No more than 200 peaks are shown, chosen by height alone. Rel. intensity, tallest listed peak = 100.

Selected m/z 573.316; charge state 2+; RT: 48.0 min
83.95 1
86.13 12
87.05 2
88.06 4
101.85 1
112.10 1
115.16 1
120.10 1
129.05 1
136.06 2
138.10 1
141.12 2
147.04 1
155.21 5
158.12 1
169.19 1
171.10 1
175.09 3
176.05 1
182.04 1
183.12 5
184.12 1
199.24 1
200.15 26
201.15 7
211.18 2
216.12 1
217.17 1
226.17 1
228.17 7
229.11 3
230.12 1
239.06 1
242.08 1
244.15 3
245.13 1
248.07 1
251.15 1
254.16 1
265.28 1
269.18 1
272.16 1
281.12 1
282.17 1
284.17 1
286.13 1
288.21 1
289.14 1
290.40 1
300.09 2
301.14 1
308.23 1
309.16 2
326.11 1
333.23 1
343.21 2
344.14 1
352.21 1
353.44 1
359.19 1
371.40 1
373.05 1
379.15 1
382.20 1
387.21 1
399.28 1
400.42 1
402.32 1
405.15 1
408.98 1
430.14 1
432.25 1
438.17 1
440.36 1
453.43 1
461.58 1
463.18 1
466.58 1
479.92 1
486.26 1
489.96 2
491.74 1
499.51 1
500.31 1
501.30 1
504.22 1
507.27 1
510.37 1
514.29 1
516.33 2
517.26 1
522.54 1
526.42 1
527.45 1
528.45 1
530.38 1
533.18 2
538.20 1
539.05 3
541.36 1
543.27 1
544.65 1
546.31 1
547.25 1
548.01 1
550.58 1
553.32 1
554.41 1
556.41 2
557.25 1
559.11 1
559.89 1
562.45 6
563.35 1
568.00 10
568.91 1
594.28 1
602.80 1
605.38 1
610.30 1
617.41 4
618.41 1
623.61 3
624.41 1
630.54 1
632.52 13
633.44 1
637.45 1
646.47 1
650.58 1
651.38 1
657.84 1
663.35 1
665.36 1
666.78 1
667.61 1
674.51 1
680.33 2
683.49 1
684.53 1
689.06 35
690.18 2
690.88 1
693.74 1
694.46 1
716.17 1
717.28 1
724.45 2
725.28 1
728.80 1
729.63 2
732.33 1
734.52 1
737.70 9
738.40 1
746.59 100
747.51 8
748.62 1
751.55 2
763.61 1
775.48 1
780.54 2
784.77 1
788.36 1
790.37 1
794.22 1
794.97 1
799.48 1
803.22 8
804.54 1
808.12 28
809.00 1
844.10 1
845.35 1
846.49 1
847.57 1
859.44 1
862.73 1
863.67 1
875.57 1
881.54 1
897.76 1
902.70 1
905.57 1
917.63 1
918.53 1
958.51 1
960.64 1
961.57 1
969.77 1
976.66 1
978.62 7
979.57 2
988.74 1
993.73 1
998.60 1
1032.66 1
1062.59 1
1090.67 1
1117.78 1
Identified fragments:
b2-H2O 211.18
y2 244.15
y3 343.21
b8 803.22
Possible peptides:
#1 IDAVGM[Oxidation]SLVPK (confidence 0.45)
#2 LDAVGM[Oxidation]SLVPK (confidence 0.45)

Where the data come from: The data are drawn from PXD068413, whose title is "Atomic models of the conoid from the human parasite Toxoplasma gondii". Organism(s): Toxoplasma gondii. Cryo-EM structures of the Toxoplasma gondii conoid complexes were determined and conoid proteins identified. Proteomics of isolated conoid preparations (gel-separated, pooled sections) supported protein identification; a single run is deposited. Cleavage enzyme: trypsin. Spectrometer: Orbitrap Eclipse. Fragment tolerance: 0.5 m/z.